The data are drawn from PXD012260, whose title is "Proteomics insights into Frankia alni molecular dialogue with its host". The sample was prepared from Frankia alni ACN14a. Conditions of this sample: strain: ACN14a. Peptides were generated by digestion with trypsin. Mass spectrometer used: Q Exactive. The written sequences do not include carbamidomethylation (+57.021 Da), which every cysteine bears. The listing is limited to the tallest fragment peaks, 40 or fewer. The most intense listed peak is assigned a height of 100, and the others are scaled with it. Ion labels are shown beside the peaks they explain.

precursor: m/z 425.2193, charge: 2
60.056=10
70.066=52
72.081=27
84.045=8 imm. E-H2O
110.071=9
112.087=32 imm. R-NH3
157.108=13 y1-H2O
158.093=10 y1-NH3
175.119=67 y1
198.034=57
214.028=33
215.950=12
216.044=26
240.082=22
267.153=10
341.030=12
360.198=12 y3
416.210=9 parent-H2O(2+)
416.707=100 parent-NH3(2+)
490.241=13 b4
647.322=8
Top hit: RGFEGQR
Certainty: 85%
PTMs: none
Mass error: -1.5 ppm
Backbone bonds with an ion: 2 of 6
Protein match: Aminotransferase (dapC, Q0RCS6)
Protein positions: 500-506
Organism: Frankia alni
Measured neutral mass: 848.424 Da